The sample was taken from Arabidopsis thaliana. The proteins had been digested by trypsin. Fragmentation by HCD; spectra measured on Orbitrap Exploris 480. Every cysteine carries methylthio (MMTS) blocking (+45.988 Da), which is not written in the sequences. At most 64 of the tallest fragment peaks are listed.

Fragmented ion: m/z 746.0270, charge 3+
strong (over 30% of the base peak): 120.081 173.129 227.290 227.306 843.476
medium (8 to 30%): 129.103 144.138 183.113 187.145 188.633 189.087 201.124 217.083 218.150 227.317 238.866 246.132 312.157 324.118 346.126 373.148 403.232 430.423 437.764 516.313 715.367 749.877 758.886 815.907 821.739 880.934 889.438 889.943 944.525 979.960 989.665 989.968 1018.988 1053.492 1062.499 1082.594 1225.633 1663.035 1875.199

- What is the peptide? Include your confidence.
  LSEEFNSGFGSHTPMVLGQAK (almost certain)

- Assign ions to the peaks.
  y2 218.150
y4 403.232
y5 516.313
y8 843.476
y9 944.525
y12 1225.633
y14^2 715.367
y15^2 758.886
y16^2 815.907
y17^2 889.438
b2 201.124
y1-H2O 129.103
y15-H2O^2 749.877
y17-NH3^2 880.934
y20-NH3^2 1053.492
b2-H2O 183.113
b3-H2O 312.157
a2 173.129
internal SE-CO 189.087
internal SE 217.083
internal SEE 346.126
imm. F 120.081
y17^2 iso1 889.943

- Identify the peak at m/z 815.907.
  The ion y16^2 accounts for m/z 815.907: the last 16 residues (NSGFGSHTPMVLGQAK), charge 2+.

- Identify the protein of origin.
  Suppressor of RPS4-RLD 1 (SRFR1, F4JS25), residues 786 to 806; number of other genes with the same peptide: 3.